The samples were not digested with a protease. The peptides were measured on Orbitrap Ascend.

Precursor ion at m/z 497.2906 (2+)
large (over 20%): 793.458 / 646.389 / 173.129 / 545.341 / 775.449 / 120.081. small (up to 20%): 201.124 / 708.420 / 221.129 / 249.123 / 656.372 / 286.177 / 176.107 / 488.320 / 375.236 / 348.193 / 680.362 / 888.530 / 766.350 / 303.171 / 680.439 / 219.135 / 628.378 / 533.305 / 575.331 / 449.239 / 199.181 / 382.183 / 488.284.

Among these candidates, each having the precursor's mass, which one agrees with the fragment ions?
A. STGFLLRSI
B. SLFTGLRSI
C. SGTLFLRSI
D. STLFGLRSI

B, SLFTGLRSI. Counting the matched b and y ions gives 4 for A, 10 for B, 4 for C and 6 for D.

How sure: secure, 99%
Fragment assignments: [(120.081, "F immonium"), (173.129, "a(2)"), (201.124, "b(2)"), (219.135, "y(2)"), (221.129, "internal FT-CO"), (249.123, "internal FT"), (348.193, "b(3)"), (375.236, "y(3)"), (449.239, "b(4)"), (488.284, "parent-H2O^2"), (488.320, "y(4)"), (545.341, "y(5)"), (628.378, "y(6)-H2O"), (646.389, "y(6)"), (775.449, "b(7)"), (793.458, "y(7)"), (888.530, "y(8)-H2O")]